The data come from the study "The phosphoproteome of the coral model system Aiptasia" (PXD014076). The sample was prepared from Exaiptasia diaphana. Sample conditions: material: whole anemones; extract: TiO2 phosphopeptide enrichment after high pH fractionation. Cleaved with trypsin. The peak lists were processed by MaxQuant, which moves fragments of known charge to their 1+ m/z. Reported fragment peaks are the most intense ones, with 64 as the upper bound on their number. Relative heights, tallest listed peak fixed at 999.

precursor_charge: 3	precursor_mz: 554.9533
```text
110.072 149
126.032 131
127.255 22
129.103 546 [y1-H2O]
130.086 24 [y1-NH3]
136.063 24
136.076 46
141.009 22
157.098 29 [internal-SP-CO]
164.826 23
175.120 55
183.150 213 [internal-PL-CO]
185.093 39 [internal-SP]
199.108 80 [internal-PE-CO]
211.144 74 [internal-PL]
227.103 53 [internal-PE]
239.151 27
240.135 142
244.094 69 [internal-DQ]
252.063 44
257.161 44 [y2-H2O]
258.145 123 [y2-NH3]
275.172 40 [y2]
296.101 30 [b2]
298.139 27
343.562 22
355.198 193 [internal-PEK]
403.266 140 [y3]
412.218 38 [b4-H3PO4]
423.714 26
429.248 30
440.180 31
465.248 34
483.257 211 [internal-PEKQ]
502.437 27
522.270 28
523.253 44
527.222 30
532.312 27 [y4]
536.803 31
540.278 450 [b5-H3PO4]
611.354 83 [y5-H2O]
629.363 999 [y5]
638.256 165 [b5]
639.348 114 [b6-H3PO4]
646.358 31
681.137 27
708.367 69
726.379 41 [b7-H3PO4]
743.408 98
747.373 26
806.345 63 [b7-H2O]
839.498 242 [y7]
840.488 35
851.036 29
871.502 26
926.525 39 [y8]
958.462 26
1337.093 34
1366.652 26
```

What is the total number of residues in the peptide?
14 amino acid residues.

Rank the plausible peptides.
KS(+79.97)VDQVSPLPEKQK (0.99)